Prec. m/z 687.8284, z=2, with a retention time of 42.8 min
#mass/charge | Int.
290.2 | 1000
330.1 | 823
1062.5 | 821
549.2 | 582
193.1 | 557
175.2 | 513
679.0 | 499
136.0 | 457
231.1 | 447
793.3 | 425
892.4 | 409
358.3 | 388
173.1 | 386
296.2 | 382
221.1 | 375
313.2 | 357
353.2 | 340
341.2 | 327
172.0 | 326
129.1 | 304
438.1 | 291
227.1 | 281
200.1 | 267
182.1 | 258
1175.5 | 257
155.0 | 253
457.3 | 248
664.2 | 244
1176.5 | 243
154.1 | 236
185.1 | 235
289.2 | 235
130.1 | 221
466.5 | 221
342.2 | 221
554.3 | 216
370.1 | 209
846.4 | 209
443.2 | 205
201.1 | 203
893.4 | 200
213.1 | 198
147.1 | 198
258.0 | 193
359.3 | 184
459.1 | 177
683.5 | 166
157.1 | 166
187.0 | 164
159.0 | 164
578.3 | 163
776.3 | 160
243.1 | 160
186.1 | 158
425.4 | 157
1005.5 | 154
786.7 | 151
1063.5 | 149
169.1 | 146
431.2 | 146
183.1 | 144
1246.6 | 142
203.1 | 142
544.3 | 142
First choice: QALGLVEDGSDDR
ID confidence: secure, 99%
Also possible: none close
Share of listed intensity explained: 44%
Bonds covered: 10 of 12
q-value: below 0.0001
Precursor neutral mass: 1373.642 Da
Order not fixed by the main ion series: G9-D11
Assigned peaks: y1-H2O 157.1 | a2 172.0 | y1 175.2 | b2-H2O 182.1 | b2 200.1 | y2 290.2 | b3-NH3 296.2 | b3 313.2 | b4-NH3 353.2 | b4 370.1 | y5 549.2 | a6 554.3 | y6 664.2 | parent-H2O^2+ 679.0 | y7-NH3 776.3 | y7 793.3 | y8 892.4 | y8 isotope 893.4 | y9 1005.5 | y10 1062.5 | y10 isotope 1063.5 | y11 1175.5 | y12 1246.6

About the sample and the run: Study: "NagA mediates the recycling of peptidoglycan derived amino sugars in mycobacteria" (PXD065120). Species sampled: Mycolicibacterium smegmatis. The sample: material: whole cells; medium: Middlebrook 7H9; time: mid-exponential phase (OD600 0.8); genotype: nagA deletion mutant. The protease used was trypsin. The experiment used Orbitrap Fusion as its mass spectrometer. Fragment masses are of low resolution, good to about 0.5 m/z.